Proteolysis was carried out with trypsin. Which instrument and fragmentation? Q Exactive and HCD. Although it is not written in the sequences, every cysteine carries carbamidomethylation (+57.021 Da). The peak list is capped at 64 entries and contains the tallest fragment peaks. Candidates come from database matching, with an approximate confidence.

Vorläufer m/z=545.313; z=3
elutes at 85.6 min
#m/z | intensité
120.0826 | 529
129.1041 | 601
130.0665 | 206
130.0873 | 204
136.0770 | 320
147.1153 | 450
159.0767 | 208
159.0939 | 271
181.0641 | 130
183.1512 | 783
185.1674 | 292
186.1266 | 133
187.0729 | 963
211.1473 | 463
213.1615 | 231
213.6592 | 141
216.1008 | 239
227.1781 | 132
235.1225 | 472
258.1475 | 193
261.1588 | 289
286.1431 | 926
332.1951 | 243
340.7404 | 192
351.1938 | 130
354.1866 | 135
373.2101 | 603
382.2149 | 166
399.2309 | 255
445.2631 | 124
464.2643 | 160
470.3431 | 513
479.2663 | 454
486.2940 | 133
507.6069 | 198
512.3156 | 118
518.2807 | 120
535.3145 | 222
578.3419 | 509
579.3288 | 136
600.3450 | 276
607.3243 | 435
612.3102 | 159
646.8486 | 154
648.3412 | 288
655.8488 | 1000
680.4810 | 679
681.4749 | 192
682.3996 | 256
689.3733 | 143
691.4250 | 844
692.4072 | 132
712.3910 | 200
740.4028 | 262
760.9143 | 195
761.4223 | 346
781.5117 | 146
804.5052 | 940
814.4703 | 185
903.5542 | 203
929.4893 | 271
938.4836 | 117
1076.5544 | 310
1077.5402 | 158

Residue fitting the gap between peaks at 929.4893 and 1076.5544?
Delta = 147.0651; match: phenylalanine (F) (residue mass 147.0684).

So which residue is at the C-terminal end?
Lysine (K).

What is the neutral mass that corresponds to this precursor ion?
Take the m/z, subtract 1.00728, multiply what remains by 3, and you get 1632.917 Da.

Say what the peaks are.
y(1) +K 147.1153
y(3) +PE 373.2101
y(4) +L 486.2940
y(5) +N 600.3450
y(7) +TI 814.4703
y(8) +D 929.4893
y(9) +F 1076.5544
y(10)(2+) +H 607.3243
y(11)(2+) +P 655.8488
y(12)(2+) +L 712.3910
y(13)(2+) +P 760.9143
b(2) +LP 211.1473
y(1)-H2O 129.1041
y(1)-NH3 130.0873
y(2)-H2O 258.1475
y(2)-NH3(2+) 130.0665
y(7)-NH3(2+) 399.2309
y(11)-H2O(2+) 646.8486
a(2) 183.1512
internal PLPH 445.2631
immonium F 120.0826
y(13)(2+) M+1 761.4223

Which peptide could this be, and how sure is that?
LPLPHFDTINLPEK [0.99]

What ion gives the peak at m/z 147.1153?
m/z 147.1153 = y(1); the last residue (K), charge 1+.

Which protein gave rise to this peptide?
Targeting protein for Xklp2 (TPX2, Q9ULW0), residues 569 to 582.

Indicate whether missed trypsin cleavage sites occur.
No, none.